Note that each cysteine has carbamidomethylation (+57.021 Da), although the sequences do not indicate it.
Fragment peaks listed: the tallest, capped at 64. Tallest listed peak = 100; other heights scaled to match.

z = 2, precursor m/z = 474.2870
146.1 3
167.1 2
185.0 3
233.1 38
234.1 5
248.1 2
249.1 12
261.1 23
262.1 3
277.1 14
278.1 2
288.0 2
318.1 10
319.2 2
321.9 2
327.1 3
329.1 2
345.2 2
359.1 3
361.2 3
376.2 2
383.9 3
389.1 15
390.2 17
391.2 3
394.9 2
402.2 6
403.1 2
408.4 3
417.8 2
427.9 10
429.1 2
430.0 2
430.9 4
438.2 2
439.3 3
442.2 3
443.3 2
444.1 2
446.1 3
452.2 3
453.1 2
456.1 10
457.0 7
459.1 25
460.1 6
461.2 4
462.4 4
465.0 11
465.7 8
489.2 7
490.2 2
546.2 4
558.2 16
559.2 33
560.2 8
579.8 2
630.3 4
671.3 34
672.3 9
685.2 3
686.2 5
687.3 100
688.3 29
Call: IYLVGGAVR [99%]
Calculated monoisotopic mass: 946.5600 Da; Error: -0.6 ppm; Share of listed intensity explained: 30%; Backbone bonds with an ion: 5 of 8; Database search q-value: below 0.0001; From protein: Multifunctional CCA protein (cca, Q8XBL4); Protein's organism: Escherichia coli; Neutral mass: 946.559 Da; Stretches of unproven order: I1-Y2, A7-R9
Matched peaks: 345.2 [y3], 402.2 [y4], 459.1 [y5], 558.2 [y6], 671.3 [y7], 277.1 [b2], 390.2 [b3], 489.2 [b4], 546.2 [b5], 327.1 [y3-H2O], 442.2 [y5-NH3], 249.1 [a2], 391.2 [b3 iso1], 403.1 [y4 iso1], 460.1 [y5 iso1], 490.2 [b4 iso1], 672.3 [y7 iso1]

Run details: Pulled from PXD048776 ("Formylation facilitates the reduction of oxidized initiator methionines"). The biological material was derived from Escherichia coli. Conditions of this sample: method: C18 nanoLC, Orbitrap Fusion Lumos, positive mode, DDA CID. The protease used was trypsin. MS2 fragmentation method: CID. The fragment scans are low resolution (about ±0.5 m/z).